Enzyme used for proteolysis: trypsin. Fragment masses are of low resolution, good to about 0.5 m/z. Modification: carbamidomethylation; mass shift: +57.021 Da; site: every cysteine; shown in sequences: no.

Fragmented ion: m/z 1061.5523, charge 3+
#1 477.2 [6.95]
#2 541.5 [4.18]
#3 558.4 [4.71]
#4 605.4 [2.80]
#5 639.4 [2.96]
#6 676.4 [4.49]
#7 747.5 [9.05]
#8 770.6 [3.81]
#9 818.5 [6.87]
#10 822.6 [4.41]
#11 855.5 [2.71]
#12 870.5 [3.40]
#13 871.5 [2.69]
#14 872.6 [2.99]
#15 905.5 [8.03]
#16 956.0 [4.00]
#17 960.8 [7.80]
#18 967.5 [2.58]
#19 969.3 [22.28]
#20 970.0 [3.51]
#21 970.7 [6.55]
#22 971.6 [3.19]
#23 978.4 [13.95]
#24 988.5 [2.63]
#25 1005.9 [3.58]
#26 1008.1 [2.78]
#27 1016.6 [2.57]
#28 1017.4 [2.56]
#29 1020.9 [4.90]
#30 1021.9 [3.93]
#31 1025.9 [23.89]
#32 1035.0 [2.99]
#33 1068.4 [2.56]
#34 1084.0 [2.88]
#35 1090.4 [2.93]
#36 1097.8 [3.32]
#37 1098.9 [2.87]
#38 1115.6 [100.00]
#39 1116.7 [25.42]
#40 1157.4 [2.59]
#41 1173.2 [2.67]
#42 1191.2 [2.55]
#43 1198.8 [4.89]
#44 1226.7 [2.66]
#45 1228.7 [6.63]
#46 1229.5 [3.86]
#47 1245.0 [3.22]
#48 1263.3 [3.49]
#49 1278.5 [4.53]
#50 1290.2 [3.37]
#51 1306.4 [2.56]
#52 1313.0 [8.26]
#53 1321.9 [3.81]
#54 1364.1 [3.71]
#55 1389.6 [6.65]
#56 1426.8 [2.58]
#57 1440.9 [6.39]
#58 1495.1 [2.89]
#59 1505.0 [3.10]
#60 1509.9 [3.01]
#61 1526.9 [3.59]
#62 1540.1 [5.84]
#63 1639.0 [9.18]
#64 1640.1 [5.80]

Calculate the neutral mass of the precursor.
3181.635 Da, found by subtracting 1.00728 from the m/z and multiplying the difference by 3.

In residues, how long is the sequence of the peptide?
Its length is 30 residues.

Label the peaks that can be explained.
y4 at 477.2 | y5 at 605.4 | y6 at 676.4 | y7 at 747.5 | y8 at 818.5 | y9 at 905.5 | y11 at 1115.6 | y12 at 1228.7 | y16²⁺ at 822.6 | y25²⁺ at 1321.9 | b5 at 541.5 | b9 at 970.7 | b11 at 1198.8 | b13 at 1440.9 | b14 at 1540.1 | b15 at 1639.0 | b18²⁺ at 978.4 | b29²⁺ at 1505.0 | y25-H2O²⁺ at 1313.0 | b18-H2O²⁺ at 969.3 | b19-H2O²⁺ at 1025.9 | b9 isotope at 971.6 | y11 isotope at 1116.7 | y12 isotope at 1229.5 | b15 isotope at 1640.1

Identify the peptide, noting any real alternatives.
1) AIENIENSVLDELVVTNTIPLSAAAQACAR: 99%

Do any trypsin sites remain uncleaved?
No missed sites.

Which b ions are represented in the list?
b5, b9, b11, b13, b14, b15, b18 and b29.

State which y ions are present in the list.
y4, y5, y6, y7, y8, y9, y11, y12, y16 and y25.

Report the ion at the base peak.
Peak m/z 1115.6 -> y11: the last 11 residues (PLSAAAQACAR), charge 1+.